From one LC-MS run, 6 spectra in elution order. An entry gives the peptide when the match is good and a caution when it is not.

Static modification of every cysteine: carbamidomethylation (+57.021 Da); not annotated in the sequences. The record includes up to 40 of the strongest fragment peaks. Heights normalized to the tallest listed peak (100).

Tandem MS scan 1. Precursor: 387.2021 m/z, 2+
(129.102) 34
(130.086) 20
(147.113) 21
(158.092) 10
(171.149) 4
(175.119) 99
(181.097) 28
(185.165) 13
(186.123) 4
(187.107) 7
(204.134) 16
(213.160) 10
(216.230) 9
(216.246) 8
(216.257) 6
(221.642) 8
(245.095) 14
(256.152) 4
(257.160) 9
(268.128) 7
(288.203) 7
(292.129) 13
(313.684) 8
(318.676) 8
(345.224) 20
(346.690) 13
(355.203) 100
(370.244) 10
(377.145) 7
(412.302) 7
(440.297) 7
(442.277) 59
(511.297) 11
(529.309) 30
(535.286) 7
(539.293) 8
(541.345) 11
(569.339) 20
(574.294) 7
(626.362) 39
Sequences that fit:
1. M[Oxidation]PSPGLR | confident
Peaks accounted for: y1-NH3 158.092; y1 175.119; b2-CH4SO 181.097; y4++ 221.642; b2 245.095; y5-H2O++ 256.152; b3-CH4SO 268.128; y2 288.203; y6++ 313.684; y3 345.224; precursor-CH4SO++ 355.203; y4 442.277; y5-H2O 511.297; y5 529.309; b6-CH4SO 535.286; y6 626.362

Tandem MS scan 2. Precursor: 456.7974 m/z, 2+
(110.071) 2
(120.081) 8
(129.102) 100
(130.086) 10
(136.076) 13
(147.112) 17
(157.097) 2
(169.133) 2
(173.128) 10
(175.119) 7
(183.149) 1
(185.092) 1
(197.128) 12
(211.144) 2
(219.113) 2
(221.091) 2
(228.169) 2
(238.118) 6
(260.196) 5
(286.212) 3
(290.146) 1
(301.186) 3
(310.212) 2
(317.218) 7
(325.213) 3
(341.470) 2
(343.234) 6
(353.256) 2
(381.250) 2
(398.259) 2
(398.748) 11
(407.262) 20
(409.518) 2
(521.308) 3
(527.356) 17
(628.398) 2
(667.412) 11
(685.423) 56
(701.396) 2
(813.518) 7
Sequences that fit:
1. VKGTPIGLK | confident
Peaks accounted for: y1-H2O 129.102; y1-NH3 130.086; y1 147.112; b2-NH3 211.144; b2 228.169; y2 260.196; y3 317.218; internal PIGL 381.250; y8-H2O++ 398.259; y8-NH3++ 398.748; y8++ 407.262; y5 527.356; y6 628.398; y7-H2O 667.412; y7 685.423; y8 813.518

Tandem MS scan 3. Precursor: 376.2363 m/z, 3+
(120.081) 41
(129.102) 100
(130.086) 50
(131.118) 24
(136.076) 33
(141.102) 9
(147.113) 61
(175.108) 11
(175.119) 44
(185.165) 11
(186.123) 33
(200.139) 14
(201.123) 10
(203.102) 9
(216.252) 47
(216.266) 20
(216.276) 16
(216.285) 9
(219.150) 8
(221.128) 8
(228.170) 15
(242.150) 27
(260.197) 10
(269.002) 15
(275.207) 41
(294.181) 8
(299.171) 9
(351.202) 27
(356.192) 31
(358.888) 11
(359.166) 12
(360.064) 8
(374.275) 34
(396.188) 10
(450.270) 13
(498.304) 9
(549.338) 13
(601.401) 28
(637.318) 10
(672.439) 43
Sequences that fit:
1. IQNVANIVKK | confident
Peaks accounted for: y1-H2O 129.102; y1-NH3 130.086; y1 147.113; b2 242.150; y2 275.207; internal ANI 299.171; b3 356.192; y3 374.275; y5 601.401; y6 672.439

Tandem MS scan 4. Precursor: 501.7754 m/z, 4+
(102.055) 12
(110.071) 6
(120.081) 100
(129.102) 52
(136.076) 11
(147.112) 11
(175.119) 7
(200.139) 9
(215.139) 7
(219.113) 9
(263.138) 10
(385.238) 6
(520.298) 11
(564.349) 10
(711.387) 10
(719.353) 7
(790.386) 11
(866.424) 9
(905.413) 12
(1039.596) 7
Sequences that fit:
1. KIIGHTFIEVFDEEAKK | fairly confident
Peaks accounted for: imm(E) 102.055; imm(H) 110.071; imm(F) 120.081; y1-H2O 129.102; y1 147.112; internal AK 200.139; b9++ 520.298; y6 719.353; y7 866.424; b9 1039.596

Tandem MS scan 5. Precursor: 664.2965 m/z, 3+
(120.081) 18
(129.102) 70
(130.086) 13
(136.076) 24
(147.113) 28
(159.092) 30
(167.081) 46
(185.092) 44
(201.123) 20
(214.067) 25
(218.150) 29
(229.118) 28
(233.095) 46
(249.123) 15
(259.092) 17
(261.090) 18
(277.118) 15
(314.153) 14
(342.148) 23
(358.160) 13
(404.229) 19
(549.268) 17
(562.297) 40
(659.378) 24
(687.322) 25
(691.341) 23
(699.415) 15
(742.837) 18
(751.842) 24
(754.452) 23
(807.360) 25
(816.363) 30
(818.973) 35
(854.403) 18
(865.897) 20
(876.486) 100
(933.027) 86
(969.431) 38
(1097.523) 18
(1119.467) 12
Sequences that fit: unassigned

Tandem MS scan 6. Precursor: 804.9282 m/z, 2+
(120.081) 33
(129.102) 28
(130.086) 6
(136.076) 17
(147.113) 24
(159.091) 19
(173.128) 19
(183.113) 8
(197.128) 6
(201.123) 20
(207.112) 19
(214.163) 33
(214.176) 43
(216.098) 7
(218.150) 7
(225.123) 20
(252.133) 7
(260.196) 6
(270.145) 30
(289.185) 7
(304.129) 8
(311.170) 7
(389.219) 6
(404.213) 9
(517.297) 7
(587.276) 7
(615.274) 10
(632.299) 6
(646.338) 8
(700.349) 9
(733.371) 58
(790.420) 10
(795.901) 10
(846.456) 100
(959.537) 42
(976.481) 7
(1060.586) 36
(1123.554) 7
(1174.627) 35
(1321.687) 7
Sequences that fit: not identified

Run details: Source species: Nautilia sp. PV-1. The sample: strain: PV-1; material: cells; genome: NZ_CP026530. Enzyme used for proteolysis: trypsin. Source instrument: Q Exactive HF.